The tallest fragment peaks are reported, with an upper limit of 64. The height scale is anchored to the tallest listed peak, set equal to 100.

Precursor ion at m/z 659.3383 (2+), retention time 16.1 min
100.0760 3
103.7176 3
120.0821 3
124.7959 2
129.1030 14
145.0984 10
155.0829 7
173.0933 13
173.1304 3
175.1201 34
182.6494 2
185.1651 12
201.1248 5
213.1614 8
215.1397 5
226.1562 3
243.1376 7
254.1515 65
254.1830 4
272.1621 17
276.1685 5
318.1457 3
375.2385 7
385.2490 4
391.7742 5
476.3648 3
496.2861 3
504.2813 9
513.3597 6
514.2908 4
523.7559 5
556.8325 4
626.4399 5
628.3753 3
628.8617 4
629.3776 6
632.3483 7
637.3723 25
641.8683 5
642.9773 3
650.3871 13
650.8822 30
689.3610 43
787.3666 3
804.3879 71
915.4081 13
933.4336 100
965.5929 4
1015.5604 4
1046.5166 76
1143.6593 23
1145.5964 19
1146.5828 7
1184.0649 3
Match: ATVLEDGQEVTR
Confidence: 99%
Modifications: none; Elemental formula: C54H92N16O22; Share of listed intensity explained: 73%
Peak labels: y1 (175.12); y2 (276.17); y3 (375.24); y4 (504.28); y5 (632.35); y6 (689.36); y7 (804.39); y8 (933.43); y9 (1046.52); y9++ (523.76); y10 (1145.60); b2 (173.09); b3 (272.16); b4 (385.25); b5 (514.29); y7-NH3 (787.37); b2-H2O (155.08); b3-H2O (254.15); b5-H2O (496.29); a2 (145.10); internal TV-CO (173.13); internal VL-CO (185.17); internal TV (201.12); internal VL (213.16); internal LE-CO (215.14); internal LE (243.14)

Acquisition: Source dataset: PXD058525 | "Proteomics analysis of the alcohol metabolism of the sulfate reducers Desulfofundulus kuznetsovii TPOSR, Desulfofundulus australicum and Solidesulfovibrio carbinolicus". The sample was digested using trypsin. Peptides were fragmented with HCD and the spectra were recorded on Orbitrap Exploris 480.